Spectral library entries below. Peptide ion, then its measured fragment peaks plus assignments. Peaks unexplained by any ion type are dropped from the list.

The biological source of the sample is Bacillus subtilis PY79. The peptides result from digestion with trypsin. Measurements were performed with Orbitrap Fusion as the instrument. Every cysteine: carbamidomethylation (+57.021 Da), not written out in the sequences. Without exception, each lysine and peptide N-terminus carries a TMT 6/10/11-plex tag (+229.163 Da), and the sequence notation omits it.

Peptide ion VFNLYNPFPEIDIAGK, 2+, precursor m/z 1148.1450
136.076 : 6 Y immonium,
230.171 : 74 tag ion,
301.245 : 24 a1,
329.240 : 42 b1,
376.279 : 16 y1,
433.300 : 31 y2,
455.216 : 20 int PEID,
476.310 : 21 b2,
504.338 : 27 y3,
562.355 : 20 a3,
590.354 : 100 b3,
617.423 : 22 y4,
675.443 : 51 a4,
703.438 : 75 b4,
732.450 : 17 y5,
845.530 : 11 y6,
980.549 : 66 b6,
1071.631 : 42 y8
Match probability: 0.99

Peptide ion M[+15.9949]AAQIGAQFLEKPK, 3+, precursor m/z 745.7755
101.071 : 7 Q immonium,
120.081 : 8 F immonium,
230.171 : 80 tag ion,
376.277 : 18 y1,
377.206 : 8 b1,
384.246 : 12 b2-CH4SO,
448.244 : 6 b2,
455.283 : 18 b3-CH4SO,
455.320 : 10 y2-H2O,
473.330 : 100 y2,
519.281 : 10 b3,
583.342 : 54 b4-CH4SO,
647.340 : 23 b4,
696.427 : 31 b5-CH4SO,
753.448 : 28 b6-CH4SO,
760.423 : 9 b5,
817.447 : 14 b6,
824.485 : 20 b7-CH4SO,
830.589 : 37 y3,
888.482 : 9 b7,
941.619 : 8 y4-H2O,
952.544 : 21 b8-CH4SO,
959.631 : 34 y4,
1072.715 : 34 y5,
1099.613 : 14 b9-CH4SO,
1212.697 : 6 b10-CH4SO,
1219.785 : 29 y6,
1330.813 : 7 y7-NH3,
1341.741 : 12 b11-CH4SO,
1347.843 : 10 y7,
1418.878 : 10 y8,
1475.901 : 32 y9,
1588.984 : 16 y10,
1699.001 : 27 b12-CH4SO,
1788.083 : 7 y12,
1859.119 : 19 y13,
2235.320 : 22 parent
Match probability: 0.99

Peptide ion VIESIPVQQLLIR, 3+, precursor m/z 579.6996
101.071 : 3 Q immonium,
169.134 : 25 int PV-CO,
175.120 : 12 y1,
197.129 : 8 int PV,
199.181 : 2 int LL-CO,
214.156 : 2 int QL-CO,
227.176 : 2 int LL,
230.171 : 12 tag ion,
242.151 : 2 int QL,
257.126 : 4 int QQ,
271.178 : 3 y2-NH3,
288.204 : 6 y2,
301.245 : 9 a1,
325.188 : 9 int PVQ,
329.240 : 22 b1,
355.236 : 2 int QLL,
356.195 : 2 int VQQ,
370.210 : 3 int QQL,
384.262 : 2 y3-NH3,
401.289 : 9 y3,
414.330 : 2 a2,
442.325 : 20 b2,
453.248 : 6 int PVQQ,
514.373 : 13 y4,
543.373 : 6 a3,
566.332 : 5 int PVQQL,
571.368 : 53 b3,
625.407 : 4 y5-NH3,
630.405 : 15 a4,
640.390 : 49 b4-H2O,
642.432 : 24 y5,
658.400 : 100 b4,
679.417 : 4 int PVQQLL,
753.470 : 33 b5-H2O,
770.491 : 82 y6,
852.533 : 2 y7-NH3,
869.559 : 34 y7,
949.588 : 6 b7-H2O,
966.613 : 97 y8
Match probability: 0.99

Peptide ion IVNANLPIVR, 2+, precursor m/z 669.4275
158.093 : 3 y1-NH3,
175.119 : 22 y1,
230.171 : 51 tag ion,
257.162 : 6 y2-NH3,
274.188 : 2 y2,
310.214 : 3 int PIV,
315.260 : 17 a1,
343.255 : 20 b1,
414.329 : 3 a2,
442.324 : 29 b2,
467.299 : 11 y4-NH3,
484.326 : 10 y4,
556.368 : 10 b3,
597.411 : 4 y5,
599.410 : 2 a4,
627.405 : 14 b4,
694.427 : 3 y6-NH3,
711.454 : 5 y6,
713.453 : 5 a5,
741.448 : 47 b5,
782.491 : 8 y7,
826.537 : 7 a6,
837.505 : 2 b6-NH3,
854.532 : 34 b6,
879.508 : 4 y8-NH3,
896.534 : 18 y8,
995.602 : 38 y9,
1036.680 : 2 a8,
1064.669 : 5 b8,
1337.852 : 100 parent
Match probability: 0.99